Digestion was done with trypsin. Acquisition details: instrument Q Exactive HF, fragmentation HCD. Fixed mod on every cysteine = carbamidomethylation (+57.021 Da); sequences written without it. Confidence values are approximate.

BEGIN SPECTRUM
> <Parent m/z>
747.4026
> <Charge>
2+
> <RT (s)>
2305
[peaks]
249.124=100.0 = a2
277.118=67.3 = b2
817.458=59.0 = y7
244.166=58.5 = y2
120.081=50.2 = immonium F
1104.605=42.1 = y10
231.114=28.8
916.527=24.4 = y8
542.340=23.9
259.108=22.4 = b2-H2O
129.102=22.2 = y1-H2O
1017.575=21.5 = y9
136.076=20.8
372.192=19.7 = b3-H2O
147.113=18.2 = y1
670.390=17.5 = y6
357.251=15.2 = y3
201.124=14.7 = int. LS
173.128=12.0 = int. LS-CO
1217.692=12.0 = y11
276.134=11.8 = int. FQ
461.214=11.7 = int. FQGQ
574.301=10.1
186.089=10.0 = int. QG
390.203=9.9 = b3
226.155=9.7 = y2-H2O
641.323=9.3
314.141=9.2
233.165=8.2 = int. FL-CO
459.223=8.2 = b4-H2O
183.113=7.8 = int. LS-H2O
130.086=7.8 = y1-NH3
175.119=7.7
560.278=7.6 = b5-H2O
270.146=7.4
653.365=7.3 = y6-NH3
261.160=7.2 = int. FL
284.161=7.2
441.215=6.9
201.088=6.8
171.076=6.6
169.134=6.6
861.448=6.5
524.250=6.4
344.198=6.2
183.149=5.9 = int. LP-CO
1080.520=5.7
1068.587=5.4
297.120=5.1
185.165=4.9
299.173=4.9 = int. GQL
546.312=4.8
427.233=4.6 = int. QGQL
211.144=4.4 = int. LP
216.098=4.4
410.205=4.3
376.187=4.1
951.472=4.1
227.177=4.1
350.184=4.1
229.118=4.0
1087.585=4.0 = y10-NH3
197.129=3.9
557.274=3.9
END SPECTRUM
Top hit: EFLSTVFQGQLPK (99%)
Chemical formula: C70H108N16O20 | Calculated mass: 1492.7926 Da | Precursor mass error: -1.3 ppm | Intensity explained: 75% | Cleavages seen: 9 of 12 | Residues whose order the peaks leave open: E1-F2, Q8-Q10